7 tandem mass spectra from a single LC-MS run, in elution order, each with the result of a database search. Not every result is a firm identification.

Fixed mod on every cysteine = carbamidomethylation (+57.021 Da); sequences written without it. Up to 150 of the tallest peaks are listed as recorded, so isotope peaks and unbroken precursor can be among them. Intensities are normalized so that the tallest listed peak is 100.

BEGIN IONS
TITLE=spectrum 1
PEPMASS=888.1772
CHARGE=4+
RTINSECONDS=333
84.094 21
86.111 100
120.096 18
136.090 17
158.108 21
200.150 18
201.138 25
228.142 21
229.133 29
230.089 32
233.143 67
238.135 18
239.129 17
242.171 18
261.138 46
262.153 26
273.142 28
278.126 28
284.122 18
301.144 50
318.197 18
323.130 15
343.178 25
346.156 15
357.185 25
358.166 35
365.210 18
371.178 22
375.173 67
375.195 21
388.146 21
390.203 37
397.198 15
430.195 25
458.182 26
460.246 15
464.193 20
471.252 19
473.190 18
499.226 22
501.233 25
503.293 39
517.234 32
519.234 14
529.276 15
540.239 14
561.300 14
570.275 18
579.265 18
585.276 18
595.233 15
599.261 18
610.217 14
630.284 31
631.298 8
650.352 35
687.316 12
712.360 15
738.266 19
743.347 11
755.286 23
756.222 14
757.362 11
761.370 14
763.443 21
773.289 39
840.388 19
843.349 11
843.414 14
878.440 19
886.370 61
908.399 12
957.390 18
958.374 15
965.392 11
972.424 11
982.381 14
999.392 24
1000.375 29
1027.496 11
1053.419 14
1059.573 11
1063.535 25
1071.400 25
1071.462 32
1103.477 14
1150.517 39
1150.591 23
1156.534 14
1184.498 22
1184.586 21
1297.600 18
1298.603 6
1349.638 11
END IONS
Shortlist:
#1 YHGNGEDLNALISSDNLVPYNISGQDLFLGADK | 0.90
Peak assignments: 390.203 (y4+), 503.293 (y5+), 650.352 (y6+), 763.443 (y7+), 878.440 (y8+), 1063.535 (y10+), 1150.591 (y11+), 358.166 (b3+), 773.289 (b7+), 886.370 (b8+), 1000.375 (b9+), 1071.462 (b10+), 1184.498 (b11+), 1297.600 (b12+), 755.286 (b7-H2O+), 982.381 (b9-H2O+), 1053.419 (b10-H2O+), 273.142 (a2+), 972.424 (a9+), 1156.534 (a11+), 375.173 (int(PYN)), 388.146 (int(SGQD)), 430.195 (int(SDNL)), 1298.603 (b12+ iso1)

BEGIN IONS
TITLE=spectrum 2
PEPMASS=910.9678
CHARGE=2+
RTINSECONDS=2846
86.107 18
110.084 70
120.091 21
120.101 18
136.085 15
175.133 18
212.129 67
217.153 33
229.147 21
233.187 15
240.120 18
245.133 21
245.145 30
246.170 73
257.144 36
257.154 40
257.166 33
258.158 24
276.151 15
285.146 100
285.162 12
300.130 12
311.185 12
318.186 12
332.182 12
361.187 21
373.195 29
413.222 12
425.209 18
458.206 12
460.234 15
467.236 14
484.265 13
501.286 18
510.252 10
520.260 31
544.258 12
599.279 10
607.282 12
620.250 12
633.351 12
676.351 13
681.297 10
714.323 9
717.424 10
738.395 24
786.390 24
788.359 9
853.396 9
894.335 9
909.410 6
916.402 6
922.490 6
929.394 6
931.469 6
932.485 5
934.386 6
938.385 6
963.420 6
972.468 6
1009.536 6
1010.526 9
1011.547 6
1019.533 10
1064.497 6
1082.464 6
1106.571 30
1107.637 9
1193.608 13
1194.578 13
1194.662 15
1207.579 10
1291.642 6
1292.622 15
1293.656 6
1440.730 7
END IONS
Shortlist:
#1 HFPFVSPFQFILDAR | 0.90
Peak assignments: 361.187 (y3+), 1009.536 (y8+), 1106.571 (y9+), 1193.608 (y10+), 285.146 (b2+), 544.258 (b9++), 257.144 (a2+)

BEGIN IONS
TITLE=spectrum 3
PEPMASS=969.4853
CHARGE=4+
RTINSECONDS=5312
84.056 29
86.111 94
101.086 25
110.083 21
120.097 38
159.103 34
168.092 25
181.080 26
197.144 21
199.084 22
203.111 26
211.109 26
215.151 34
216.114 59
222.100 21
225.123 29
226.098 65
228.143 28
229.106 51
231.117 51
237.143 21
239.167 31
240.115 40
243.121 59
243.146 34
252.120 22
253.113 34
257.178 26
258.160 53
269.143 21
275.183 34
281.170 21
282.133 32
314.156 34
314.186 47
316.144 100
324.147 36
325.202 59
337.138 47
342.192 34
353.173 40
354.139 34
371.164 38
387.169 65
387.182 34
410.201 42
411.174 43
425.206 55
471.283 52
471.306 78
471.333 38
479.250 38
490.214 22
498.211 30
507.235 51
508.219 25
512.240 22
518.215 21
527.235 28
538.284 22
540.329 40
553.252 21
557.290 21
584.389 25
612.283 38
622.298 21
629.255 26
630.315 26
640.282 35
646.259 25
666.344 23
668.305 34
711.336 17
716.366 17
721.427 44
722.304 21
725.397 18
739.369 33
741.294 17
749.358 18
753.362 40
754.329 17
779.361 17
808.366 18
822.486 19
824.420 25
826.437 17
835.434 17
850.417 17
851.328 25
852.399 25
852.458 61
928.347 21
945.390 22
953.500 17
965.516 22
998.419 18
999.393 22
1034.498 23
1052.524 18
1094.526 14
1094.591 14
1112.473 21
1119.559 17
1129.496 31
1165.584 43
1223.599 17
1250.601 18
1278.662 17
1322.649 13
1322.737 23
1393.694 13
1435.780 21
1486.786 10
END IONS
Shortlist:
#1 WEAMQQNGALLQNALTENNIAEIVSQWTHIPVQK | 0.90
Peak assignments: 471.283 (y4+), 584.389 (y5+), 721.427 (y6+), 822.486 (y7+), 1322.737 (y11+), 1435.780 (y12+), 387.169 (b3+), 518.215 (b4+), 646.259 (b5+), 945.390 (b8+), 1129.496 (b10+), 1119.559 (y9-NH3+), 629.255 (b5-NH3+), 928.347 (b8-NH3+), 998.419 (b9-H2O+), 999.393 (b9-NH3+), 1112.473 (b10-NH3+), 490.214 (a4+)

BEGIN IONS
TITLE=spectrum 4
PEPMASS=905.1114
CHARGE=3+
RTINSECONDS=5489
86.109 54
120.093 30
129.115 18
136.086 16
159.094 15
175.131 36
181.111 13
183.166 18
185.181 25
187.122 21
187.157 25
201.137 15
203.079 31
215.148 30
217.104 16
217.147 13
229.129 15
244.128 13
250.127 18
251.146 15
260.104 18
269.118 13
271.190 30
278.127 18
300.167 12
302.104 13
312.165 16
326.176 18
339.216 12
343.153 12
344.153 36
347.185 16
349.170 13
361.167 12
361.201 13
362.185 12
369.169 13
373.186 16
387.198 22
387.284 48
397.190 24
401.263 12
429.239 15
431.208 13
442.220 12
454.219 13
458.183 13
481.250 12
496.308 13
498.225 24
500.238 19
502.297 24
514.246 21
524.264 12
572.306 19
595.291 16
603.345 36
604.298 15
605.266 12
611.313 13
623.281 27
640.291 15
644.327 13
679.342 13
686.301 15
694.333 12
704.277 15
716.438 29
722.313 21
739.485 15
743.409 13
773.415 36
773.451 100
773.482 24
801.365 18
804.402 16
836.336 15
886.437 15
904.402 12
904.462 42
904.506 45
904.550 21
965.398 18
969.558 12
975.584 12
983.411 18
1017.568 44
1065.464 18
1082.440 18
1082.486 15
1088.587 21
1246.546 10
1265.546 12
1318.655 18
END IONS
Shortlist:
#1 SDGTPTYNFVVTIDDALMGITDVIR | 0.99
Peak assignments: 387.284 (y3+), 502.297 (y4+), 603.345 (y5+), 716.438 (y6+), 773.451 (y7+), 1017.568 (y9+), 1088.587 (y10+), 1318.655 (y12+), 458.183 (b5+), 722.313 (b7+), 836.336 (b8+), 983.411 (b9+), 1082.486 (b10+), 704.277 (b7-H2O+), 965.398 (b9-H2O+), 1065.464 (b10-NH3+), 1265.546 (b12-NH3+), 373.186 (int(ALMG)), 429.239 (int(VTID)), 623.281 (int(PTYNF)), 129.115 (imm R)

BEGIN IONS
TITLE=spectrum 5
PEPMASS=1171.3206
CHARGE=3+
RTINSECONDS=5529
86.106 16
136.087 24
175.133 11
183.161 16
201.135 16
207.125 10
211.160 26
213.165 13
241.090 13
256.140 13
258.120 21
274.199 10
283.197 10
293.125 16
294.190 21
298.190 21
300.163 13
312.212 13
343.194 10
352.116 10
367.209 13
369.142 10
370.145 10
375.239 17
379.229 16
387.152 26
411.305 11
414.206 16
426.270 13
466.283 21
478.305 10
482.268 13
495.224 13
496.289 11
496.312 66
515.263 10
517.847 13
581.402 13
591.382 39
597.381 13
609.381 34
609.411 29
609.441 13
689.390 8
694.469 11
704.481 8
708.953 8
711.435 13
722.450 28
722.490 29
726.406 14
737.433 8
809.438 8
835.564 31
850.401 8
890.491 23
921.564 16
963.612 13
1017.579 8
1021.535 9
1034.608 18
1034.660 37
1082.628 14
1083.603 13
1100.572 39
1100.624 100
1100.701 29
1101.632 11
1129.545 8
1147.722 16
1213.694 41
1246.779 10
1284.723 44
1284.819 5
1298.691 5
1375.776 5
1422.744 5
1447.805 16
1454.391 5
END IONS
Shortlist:
#1 IPLTLAIIQALLVGVQEEYYAIPLSSVLETVR | 0.85
#2 IPLTALIIQALLVGVQEEYYAIPLSSVLETVR | 0.05
The order of two neighbouring residues is in doubt.
Peak assignments (first sequence): 375.239 (y3+), 890.491 (y8+), 1100.624 (y10+), 1213.694 (y11+), 1284.723 (y12+), 1447.805 (y13+), 609.411 (b6+), 722.490 (b7+), 835.564 (b8+), 963.612 (b9+), 1034.660 (b10+), 1147.722 (b11+), 1082.628 (y10-H2O+), 1083.603 (y10-NH3+), 591.382 (b6-H2O+), 704.481 (b7-H2O+), 581.402 (a6+), 369.142 (int(QEE-H2O)), 387.152 (int(QEE)), 426.270 (int(AIIQ)), 496.312 (int(PLTLA)), 1101.632 (y10+ iso1)

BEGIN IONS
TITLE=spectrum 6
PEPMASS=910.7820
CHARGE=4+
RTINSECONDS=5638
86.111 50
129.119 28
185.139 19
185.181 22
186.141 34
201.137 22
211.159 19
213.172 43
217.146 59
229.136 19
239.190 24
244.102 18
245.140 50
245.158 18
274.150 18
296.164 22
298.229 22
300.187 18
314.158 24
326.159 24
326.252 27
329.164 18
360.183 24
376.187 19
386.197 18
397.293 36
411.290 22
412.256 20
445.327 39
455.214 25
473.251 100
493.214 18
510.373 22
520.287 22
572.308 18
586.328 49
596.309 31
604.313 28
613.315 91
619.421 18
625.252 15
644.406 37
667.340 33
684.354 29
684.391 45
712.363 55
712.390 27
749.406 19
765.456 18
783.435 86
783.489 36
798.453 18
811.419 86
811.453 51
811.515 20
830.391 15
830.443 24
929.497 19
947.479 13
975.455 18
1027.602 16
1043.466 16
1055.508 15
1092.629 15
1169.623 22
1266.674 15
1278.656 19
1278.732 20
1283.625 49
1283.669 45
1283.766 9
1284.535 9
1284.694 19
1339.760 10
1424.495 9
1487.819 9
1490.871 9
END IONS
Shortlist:
#1 RGDGLNVVPFIDIMLVLLAIVLSVSTFIAQGKIK | 0.90
Peak assignments: 445.327 (y4+), 644.406 (y6+), 1092.629 (y10+), 1278.732 (y12+), 1490.871 (y14+), 329.164 (b3+), 613.315 (b6+), 712.363 (b7+), 811.453 (b8+), 1283.669 (b12+), 1266.674 (b12-NH3+), 186.141 (a2+), 783.435 (a8+), 1284.694 (b12+ iso1)

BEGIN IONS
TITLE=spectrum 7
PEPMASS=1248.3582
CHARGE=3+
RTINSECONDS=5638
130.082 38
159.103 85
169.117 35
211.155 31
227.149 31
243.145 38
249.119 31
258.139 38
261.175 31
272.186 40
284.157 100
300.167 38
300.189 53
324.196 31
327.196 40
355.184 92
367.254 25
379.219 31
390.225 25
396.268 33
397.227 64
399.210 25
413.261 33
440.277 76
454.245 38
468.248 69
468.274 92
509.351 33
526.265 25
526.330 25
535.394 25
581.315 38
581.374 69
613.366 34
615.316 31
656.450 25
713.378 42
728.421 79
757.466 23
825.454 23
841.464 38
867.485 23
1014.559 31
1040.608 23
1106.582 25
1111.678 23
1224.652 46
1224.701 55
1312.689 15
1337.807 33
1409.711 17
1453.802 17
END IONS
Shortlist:
#1 IPLGKFTPWLAIIEGILTAWIPAWLLFIQHWV | 0.60
#2 other | 0.40
Peak assignments: 1312.689 (y10+), 509.351 (b5+), 757.466 (b7+), 1040.608 (b9+), 1224.701 (b11+), 1337.807 (b12+), 1224.652 (y9-NH3+)

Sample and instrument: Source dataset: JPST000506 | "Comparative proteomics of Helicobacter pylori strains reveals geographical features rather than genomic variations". Sample conditions: organism: Helicobacter pylori. Cleavage enzyme: trypsin.